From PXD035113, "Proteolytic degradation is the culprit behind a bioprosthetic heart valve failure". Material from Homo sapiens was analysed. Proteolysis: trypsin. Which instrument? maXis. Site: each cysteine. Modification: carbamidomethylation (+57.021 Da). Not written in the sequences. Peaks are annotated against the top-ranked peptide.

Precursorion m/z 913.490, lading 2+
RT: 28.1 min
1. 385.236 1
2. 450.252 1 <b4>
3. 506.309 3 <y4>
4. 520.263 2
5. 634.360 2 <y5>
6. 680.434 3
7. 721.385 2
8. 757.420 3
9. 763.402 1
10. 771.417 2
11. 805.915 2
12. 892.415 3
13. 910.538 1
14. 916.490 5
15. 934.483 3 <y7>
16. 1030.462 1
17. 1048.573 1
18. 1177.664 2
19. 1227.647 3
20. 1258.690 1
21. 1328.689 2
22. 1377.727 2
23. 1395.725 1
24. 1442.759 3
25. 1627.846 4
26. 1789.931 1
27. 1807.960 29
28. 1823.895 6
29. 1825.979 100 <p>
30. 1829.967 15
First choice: QALHSLELHYQAFLR
How sure: fairly high
Mods: none
Chemical formula: C84H128N24O22
Calculated mass: 1824.9635 Da
Intensity explained: 53%
Bonds covered: 4 of 14
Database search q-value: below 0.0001
From protein: Plectin (PLEC, Q15149)
Position in protein: 1061-1075
Species: Homo sapiens
Residues the ladder does not order: Q1-H4, S5-L8, H9-Y10, A12-R15